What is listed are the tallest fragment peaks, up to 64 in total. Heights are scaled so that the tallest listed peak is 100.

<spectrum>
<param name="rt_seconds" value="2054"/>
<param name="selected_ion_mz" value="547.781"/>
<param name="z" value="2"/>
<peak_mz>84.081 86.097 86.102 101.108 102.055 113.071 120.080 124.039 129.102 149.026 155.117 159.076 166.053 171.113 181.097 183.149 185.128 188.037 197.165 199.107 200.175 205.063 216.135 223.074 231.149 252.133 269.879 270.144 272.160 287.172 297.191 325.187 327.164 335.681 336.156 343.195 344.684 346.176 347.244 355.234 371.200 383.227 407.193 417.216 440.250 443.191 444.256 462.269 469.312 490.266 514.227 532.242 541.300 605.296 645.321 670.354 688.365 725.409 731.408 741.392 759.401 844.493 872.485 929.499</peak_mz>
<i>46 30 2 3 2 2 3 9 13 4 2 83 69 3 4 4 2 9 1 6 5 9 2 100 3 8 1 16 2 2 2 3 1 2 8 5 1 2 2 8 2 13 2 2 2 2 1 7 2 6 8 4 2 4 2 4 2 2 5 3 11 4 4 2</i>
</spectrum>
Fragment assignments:
223.074	y2
159.076	y2-CH4SO
166.053	y1
84.081	imm(K-NH3)
86.097	imm(L/I)
270.144	internal PTA
383.227	internal PTAI
759.401	b7
205.063	y2-H2O
336.156	y3
252.133	internal PTA-H2O
462.269	a4
490.266	b4
199.107	internal PT
343.195	b3
200.175	a2
731.408	a7
605.296	y6
181.097	internal PT-H2O
670.354	b6-H2O
872.485	b8
844.493	a8
101.108	a1
325.187	b3-H2O
741.392	b7-H2O
171.113	internal IG
120.080	imm(F)
541.300	y6-CH4SO
688.365	b6
371.200	b7-H2O++
272.160	y3-CH4SO
929.499	b9
407.193	y4
102.055	y1-CH4SO
335.681	b6-H2O++
185.128	internal AI
440.250	internal PTAIG
346.176	internal FPT
344.684	b6++
Top hit: KVDFPTAIGM(+15.99) [0.99]
Monoisotopic mass: 1093.5478 Da; Matched intensity: 84%; Backbone bonds with an ion: 6 of 9; From protein: Actin-like protein 6A (ACTL6A, O96019); Precursor neutral mass: 1093.547 Da

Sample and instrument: Species of origin: Homo sapiens. Sample conditions: material: kidney tumour tissue; clinical group: renal cell carcinoma; extract: HLA class I immunopeptides (W6/32 immunoprecipitation); fraction: 5. Keep in mind that nobody digested this sample with a protease before measuring it. What were the spectra measured on? Q Exactive HF.